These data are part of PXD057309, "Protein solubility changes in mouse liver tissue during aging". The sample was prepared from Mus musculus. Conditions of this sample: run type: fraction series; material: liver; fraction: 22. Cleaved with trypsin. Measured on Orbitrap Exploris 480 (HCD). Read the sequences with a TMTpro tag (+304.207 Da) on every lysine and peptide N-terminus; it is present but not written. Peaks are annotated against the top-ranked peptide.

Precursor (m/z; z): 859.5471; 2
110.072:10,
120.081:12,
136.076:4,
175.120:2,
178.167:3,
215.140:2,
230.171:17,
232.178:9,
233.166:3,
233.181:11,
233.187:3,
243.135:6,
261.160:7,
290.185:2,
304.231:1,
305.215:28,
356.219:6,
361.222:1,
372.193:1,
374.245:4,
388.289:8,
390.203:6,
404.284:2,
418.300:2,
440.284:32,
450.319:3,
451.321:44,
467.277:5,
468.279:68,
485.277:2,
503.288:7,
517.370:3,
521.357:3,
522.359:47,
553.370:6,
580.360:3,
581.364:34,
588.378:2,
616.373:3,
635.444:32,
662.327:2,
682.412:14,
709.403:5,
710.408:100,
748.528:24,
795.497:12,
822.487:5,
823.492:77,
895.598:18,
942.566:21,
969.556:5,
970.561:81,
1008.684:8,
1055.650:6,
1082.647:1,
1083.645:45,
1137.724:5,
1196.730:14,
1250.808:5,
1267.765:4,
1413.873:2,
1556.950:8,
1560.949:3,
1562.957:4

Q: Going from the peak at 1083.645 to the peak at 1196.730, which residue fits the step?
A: They sit 113.085 apart, and that matches leucine or isoleucine (L/I) (residue mass 113.084).

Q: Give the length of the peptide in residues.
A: 9 residues in total.

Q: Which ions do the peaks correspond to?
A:
mz,ion
451.321,y1
522.359,y2
635.444,y3
748.528,y4
895.598,y5
1008.684,y6
1137.724,y7
1250.808,y8
468.279,b1
581.364,b2
710.408,b3
823.492,b4
970.561,b5
1083.645,b6
1196.730,b7
1267.765,b8
440.284,a1
553.370,a2
682.412,a3
795.497,a4
942.566,a5
1055.650,a6
215.140,internal LE-CO
233.166,internal LF-CO
243.135,internal LE
261.160,internal LF
356.219,internal LEL
372.193,internal ELF-H2O
374.245,internal LFL
390.203,internal ELF
503.288,internal LELF
120.081,immonium F
136.076,immonium Y
305.215,intact tag

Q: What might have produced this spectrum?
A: YLELFLLAK (very strong)

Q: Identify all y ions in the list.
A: y1, y2, y3, y4, y5, y6, y7 and y8.

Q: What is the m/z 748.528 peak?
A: The peak at m/z 748.528 belongs to y4, i.e. the last 4 residues (LLAK), charge 1+.